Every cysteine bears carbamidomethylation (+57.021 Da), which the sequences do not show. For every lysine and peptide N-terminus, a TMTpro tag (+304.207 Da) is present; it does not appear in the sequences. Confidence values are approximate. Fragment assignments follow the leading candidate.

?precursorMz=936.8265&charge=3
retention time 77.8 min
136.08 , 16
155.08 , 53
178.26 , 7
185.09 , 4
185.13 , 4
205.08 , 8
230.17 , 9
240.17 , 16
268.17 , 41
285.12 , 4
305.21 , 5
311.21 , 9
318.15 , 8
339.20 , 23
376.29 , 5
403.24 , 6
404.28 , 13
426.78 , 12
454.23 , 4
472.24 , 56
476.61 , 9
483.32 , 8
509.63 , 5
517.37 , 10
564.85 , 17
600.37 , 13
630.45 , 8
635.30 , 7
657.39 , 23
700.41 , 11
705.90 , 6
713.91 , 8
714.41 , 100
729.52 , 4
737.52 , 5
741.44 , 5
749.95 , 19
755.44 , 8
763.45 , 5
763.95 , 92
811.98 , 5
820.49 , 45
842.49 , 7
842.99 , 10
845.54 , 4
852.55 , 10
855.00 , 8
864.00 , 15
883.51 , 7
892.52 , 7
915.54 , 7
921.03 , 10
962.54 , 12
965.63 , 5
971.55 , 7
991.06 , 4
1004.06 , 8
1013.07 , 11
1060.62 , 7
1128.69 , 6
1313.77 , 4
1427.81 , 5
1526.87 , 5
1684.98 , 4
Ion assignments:
205.08,y2 +AD
472.24,y5 +PGI
635.30,y6 +Y
737.52,b1 +K
852.55,b2 +D
426.78,b2++
965.63,b3 +L
483.32,b3++
1128.69,b4 +Y
564.85,b4++
600.37,b5++ +A
1313.77,b6 +N
657.39,b6++
1427.81,b7 +N
714.41,b7++
1526.87,b8 +V
763.95,b8++
820.49,b9++ +L
864.00,b10++ +S
892.52,b11++ +G
921.03,b12++ +G
971.55,b13++ +T
454.23,y5-H2O
705.90,b7-NH3++
755.44,b8-NH3++
811.98,b9-NH3++
855.00,b10-H2O++
883.51,b11-H2O++
962.54,b13-H2O++
1013.07,b14-H2O++
155.08,int. PG
185.13,int. IA
268.17,int. PGI
318.15,int. YPG
339.20,int. PGIA
136.08,imm. Y
305.21,tag ion
Candidate sequences:
1. KDLYANNVLSGGTTMYPGIAD, high
Elemental formula: C112[13C]14H200N26[15N]4O39S
Mass error: -3.0 ppm
Matched intensity: 76%
Bond coverage: 16 of 20
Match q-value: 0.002
Neutral mass: 2807.458 Da
Termini: one end was not made by the enzyme
Order not fixed by the main ion series: T14-M15, P17-I19, A20-D21

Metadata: The biological material was derived from Mus musculus. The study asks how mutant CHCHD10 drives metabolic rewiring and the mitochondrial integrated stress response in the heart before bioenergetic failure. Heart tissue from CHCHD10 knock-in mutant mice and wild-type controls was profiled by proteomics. The sample: material: heart. Digest: trypsin. The spectra come from Orbitrap Fusion Lumos, and fragmentation was by HCD.